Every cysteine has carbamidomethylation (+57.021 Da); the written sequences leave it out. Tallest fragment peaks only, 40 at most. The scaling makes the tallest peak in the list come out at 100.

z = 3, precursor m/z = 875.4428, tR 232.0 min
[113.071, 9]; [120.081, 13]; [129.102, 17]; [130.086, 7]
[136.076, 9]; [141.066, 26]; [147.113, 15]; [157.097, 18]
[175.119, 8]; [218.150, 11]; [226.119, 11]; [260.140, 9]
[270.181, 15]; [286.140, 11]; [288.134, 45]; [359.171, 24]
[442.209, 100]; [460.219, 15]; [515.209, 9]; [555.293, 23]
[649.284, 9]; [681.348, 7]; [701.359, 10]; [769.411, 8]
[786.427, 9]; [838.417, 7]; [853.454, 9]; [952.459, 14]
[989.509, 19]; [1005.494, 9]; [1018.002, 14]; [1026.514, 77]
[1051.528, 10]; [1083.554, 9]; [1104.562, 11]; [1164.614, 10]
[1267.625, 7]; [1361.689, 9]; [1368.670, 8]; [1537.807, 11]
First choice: (carb)-PFATIPSNESPLYLVNHGESGPVR (99%)
Modifications: carbamylation on the N-terminus | Elemental formula: C117H178N32O37 | Error: +1.3 ppm | Matched intensity: 68% | Bonds covered: 12 of 23 | Taxon: Homo sapiens | Measured neutral mass: 2623.307 Da | Order not fixed by the main ion series: P6-S10, P11-Y13, G18-V23
Assignments: 175.119 -> y1; 701.359 -> y7; 838.417 -> y8; 952.459 -> y9; 1051.528 -> y10; 1164.614 -> y11; 1537.807 -> y14; 769.411 -> y14++; 1026.514 -> y19++; 141.066 -> b1; 288.134 -> b2; 359.171 -> b3; 460.219 -> b4; 1018.002 -> y19-NH3++; 442.209 -> b4-H2O; 555.293 -> b5-H2O; 113.071 -> a1; 260.140 -> a2; 515.209 -> int PSNES; 120.081 -> imm. F; 136.076 -> imm. Y

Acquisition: The sample material stems from Homo sapiens. Recorded for this sample: material: cell line; strain: KURAMOCHI. Proteolysis was carried out with trypsin. Note that fragmentation was by HCD.